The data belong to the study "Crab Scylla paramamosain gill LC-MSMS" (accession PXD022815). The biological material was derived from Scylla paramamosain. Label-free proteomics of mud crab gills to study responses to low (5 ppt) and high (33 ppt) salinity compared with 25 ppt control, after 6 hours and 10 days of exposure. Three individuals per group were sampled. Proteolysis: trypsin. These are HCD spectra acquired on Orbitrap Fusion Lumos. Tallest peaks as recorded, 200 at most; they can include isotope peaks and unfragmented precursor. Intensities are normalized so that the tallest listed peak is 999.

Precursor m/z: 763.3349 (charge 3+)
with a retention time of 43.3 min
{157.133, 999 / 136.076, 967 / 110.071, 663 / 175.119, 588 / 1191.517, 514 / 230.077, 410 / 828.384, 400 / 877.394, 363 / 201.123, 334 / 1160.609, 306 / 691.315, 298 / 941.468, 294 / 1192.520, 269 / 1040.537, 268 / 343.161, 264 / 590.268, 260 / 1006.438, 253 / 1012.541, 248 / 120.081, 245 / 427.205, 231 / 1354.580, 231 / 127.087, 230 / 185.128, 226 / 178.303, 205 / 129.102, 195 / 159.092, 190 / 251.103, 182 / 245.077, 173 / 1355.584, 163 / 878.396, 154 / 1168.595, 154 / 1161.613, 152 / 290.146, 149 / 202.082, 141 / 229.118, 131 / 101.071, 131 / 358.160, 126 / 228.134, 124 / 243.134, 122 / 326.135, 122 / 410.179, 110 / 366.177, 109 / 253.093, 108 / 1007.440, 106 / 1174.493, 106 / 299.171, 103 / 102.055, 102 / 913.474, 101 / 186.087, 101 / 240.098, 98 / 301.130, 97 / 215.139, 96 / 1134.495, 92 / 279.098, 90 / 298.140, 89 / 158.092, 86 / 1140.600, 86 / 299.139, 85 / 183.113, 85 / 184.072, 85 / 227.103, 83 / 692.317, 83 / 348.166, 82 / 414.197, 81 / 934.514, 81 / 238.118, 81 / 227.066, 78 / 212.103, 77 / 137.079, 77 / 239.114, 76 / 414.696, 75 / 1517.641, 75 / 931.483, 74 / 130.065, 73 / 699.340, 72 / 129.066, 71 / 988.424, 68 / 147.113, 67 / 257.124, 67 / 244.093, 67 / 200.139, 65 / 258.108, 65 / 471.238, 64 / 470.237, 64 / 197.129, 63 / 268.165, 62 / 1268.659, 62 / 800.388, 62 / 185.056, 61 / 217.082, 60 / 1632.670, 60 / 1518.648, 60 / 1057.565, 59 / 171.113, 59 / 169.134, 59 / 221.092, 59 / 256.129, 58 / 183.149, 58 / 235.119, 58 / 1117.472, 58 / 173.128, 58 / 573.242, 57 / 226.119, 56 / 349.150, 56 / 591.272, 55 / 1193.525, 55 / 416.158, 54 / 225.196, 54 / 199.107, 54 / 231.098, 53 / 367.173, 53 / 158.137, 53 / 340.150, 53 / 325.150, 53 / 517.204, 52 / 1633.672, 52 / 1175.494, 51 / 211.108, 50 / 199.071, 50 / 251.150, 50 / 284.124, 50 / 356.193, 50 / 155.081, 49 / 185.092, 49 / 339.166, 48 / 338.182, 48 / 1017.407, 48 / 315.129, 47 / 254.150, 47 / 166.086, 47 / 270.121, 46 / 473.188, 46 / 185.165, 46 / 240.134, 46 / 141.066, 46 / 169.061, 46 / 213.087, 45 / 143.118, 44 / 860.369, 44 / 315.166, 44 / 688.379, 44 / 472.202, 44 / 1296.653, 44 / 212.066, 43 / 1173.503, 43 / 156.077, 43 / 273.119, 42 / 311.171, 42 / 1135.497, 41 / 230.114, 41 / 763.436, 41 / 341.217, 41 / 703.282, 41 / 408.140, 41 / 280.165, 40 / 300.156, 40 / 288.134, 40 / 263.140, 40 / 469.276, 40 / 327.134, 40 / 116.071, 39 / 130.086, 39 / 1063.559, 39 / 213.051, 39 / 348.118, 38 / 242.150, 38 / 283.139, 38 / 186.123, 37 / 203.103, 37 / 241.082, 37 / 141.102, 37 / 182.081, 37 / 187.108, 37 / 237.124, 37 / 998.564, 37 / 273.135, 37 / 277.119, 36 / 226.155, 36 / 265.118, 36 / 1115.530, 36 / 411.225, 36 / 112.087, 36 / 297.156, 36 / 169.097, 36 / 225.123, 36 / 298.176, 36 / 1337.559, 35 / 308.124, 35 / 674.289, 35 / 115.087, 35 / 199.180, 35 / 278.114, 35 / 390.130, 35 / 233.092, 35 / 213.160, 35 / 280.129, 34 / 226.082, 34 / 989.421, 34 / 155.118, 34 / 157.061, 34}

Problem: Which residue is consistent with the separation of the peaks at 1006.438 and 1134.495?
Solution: They sit 128.057 apart, and that matches glutamine (Q) (residue mass 128.059).

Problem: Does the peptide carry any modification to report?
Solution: No.

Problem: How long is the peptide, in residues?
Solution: 18 residues.

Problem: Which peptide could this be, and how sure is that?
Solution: AINDLEDYYGQEWTYHDR, probability 99%

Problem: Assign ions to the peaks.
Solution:
175.12: y1
290.15: y2
427.21: y3
590.27: y4
691.32: y5
877.39: y6
1006.44: y7
1134.50: y8
1191.52: y9
1354.58: y10
1517.64: y11
1632.67: y12
185.13: b2
299.17: b3
414.20: b4
158.09: y1-NH3
273.12: y2-NH3
410.18: y3-NH3
573.24: y4-NH3
674.29: y5-NH3
860.37: y6-NH3
988.42: y7-H2O
1117.47: y8-NH3
1173.50: y9-H2O
1174.49: y9-NH3
1337.56: y10-NH3
157.13: a2
186.09: int(GQ)
200.14: int(IN-CO)
201.12: int(DL-CO)
202.08: int(ND-CO)
215.14: int(LE-CO)
217.08: int(ED-CO)
221.09: int(YG)
225.12: int(LE-H2O)
227.07: int(ED-H2O)
228.13: int(IN)
229.12: int(DL)
230.08: int(ND)
230.11: int(QE-CO)
237.12: int(TY-CO)
240.10: int(QE-H2O)
243.13: int(LE)
245.08: int(ED)
251.10: int(DY-CO)
253.09: int(HD)
258.11: int(QE)
265.12: int(TY)
273.14: int(YH-CO)
279.10: int(DY)
288.13: int(WT)
299.14: int(YY-CO)
301.13: int(YH)
315.13: int(GQE)
327.13: int(YY)
340.15: int(DLE-H2O)
343.16: int(IND)
349.15: int(YGQ)
358.16: int(DLE)
390.13: int(EDY-H2O)
408.14: int(EDY)
416.16: int(YHD)
472.20: int(NDLE)
473.19: int(DLED)
517.20: int(TYHD)
101.07: imm. Q
102.06: imm. E
110.07: imm. H
112.09: imm. R-NH3
136.08: imm. Y
159.09: imm. W
137.08: imm. Y iso1
158.14: a2 iso1
591.27: y4 iso1
692.32: y5 iso1
878.40: y6 iso1
989.42: y7-H2O iso1
1007.44: y7 iso1
1135.50: y8 iso1
1175.49: y9-NH3 iso1
1192.52: y9 iso1
1193.53: y9 iso2
1355.58: y10 iso1
1518.65: y11 iso1
1633.67: y12 iso1

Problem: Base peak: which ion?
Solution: m/z: 157.133 | Ion: a2 | Description: the first 2 residues (AI), charge 1+, minus CO

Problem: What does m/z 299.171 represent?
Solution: m/z 299.171 corresponds to b3, i.e. the first 3 residues (AIN), charge 1+.